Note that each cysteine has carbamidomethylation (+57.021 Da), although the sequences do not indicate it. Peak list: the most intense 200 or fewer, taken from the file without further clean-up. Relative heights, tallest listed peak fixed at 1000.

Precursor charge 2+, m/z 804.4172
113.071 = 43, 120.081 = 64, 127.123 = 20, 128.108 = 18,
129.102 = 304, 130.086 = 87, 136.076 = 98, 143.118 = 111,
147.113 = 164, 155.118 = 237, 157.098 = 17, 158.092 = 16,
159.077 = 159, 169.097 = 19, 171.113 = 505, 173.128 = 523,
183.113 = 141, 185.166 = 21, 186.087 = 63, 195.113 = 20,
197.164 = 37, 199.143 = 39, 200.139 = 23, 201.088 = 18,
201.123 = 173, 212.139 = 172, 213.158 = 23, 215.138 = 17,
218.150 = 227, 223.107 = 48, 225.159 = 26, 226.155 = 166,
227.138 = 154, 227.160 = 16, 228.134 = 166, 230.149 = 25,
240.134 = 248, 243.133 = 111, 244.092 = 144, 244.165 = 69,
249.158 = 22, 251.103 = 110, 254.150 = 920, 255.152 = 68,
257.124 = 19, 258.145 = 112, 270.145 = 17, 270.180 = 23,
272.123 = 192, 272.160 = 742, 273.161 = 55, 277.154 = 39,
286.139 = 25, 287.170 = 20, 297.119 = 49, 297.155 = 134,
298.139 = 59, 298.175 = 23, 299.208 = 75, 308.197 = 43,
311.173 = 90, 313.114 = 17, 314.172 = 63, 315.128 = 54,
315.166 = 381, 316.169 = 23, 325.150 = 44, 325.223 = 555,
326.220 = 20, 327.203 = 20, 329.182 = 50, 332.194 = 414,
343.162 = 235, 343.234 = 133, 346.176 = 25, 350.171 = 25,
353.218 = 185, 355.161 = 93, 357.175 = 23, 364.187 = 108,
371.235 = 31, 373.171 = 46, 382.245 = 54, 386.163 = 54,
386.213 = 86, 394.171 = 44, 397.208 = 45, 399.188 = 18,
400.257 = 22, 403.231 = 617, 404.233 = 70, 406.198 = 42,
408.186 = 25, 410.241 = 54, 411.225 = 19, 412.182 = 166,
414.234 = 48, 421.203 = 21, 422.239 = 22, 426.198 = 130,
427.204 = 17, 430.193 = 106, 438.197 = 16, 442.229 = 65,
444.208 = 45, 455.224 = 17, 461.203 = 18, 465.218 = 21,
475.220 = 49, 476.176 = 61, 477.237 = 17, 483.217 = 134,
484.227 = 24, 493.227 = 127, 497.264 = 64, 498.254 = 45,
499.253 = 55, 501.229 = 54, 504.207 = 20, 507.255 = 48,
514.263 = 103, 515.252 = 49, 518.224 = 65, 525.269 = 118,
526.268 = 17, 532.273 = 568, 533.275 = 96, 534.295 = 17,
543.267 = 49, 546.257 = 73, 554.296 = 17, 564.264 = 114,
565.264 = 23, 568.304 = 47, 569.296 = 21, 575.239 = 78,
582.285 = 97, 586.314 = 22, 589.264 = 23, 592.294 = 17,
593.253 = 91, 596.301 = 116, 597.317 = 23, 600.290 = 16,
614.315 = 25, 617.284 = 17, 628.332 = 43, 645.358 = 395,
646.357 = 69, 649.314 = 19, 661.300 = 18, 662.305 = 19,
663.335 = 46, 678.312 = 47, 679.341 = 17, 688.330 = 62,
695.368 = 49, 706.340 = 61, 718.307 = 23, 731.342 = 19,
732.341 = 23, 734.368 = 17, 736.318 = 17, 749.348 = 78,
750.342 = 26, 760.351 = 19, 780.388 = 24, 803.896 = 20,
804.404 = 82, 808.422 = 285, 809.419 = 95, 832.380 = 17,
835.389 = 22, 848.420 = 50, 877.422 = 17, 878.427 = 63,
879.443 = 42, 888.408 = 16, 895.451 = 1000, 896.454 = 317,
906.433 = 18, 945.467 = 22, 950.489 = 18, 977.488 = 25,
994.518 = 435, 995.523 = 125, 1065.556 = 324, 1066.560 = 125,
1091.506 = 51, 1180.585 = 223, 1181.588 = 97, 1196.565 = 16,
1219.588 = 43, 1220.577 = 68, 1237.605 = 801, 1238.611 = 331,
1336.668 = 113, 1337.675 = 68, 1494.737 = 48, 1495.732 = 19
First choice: IGTVGDAVSYIEANAK (secure)
Modifications: none
Molecular formula: C70H114N18O25
Error: -0.3 ppm
Cleavages seen: 15 of 15
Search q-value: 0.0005
Observed mass: 1606.820 Da
Residues whose order the peaks leave open: none
Peaks accounted for: 129.10 (y1-18); 130.09 (y1-17); 136.08 (imm Y); 143.12 (a2); 147.11 (y1); 157.10 (internal VG); 158.09 (internal AN-28); 159.08 (internal GT); 171.11 (b2); 186.09 (internal AN); 200.14 (y2-18); 201.09 (internal EA); 201.12 (y2-17); 215.14 (internal IE-28); 218.15 (y2); 223.11 (internal SY-28); 240.13 (internal GTV-18); 243.13 (internal IE); 244.09 (internal GDA); 244.17 (a3); 249.16 (internal YI-28); 251.10 (internal SY); 254.15 (b3-18); 255.15 (b3-18+i); 257.12 (internal ANA); 258.15 (internal GTV); 272.12 (internal VGD); 272.16 (b3); 273.16 (b3+i); 277.15 (internal YI); 286.14 (internal DAV); 297.12 (internal EAN-18); 314.17 (internal IEA); 315.13 (internal EAN); 315.17 (y3-17); 316.17 (y3-17+i); 332.19 (y3); 343.16 (internal VGDA); 346.18 (internal SYI-18); 350.17 (internal VSY); 353.22 (b4-18); 364.19 (internal SYI); 373.17 (internal TVGD); 403.23 (y4); 404.23 (y4+i); 406.20 (internal YIE); 410.24 (b5-18); 477.24 (internal YIEA); 493.23 (internal SYIE); 514.26 (y5-18); 515.25 (y5-17); 525.27 (b6-18); 526.27 (b6-18+i); 532.27 (y5); 533.28 (y5+i); 582.29 (y11-17(2+)); 596.30 (b7-18); 614.32 (b7); 628.33 (y6-17); 645.36 (y6); 646.36 (y6+i); 695.37 (b8-18); 808.42 (y7); 809.42 (y7+i); 878.43 (y8-17); 895.45 (y8); 896.45 (y8+i); 945.47 (b10-18); 977.49 (y9-17); 994.52 (y9); 995.52 (y9+i); 1065.56 (y10); 1066.56 (y10+i); 1180.59 (y11); 1181.59 (y11+i); 1219.59 (y12-18); 1220.58 (y12-17); 1237.61 (y12); 1238.61 (y12+i); 1336.67 (y13); 1337.68 (y13+i); 1494.74 (y15); 1495.73 (y15+i)

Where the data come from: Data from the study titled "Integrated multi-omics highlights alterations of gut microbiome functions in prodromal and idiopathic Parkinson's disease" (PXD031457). Digestion: trypsin. The mass spectrometer was Q Exactive HF.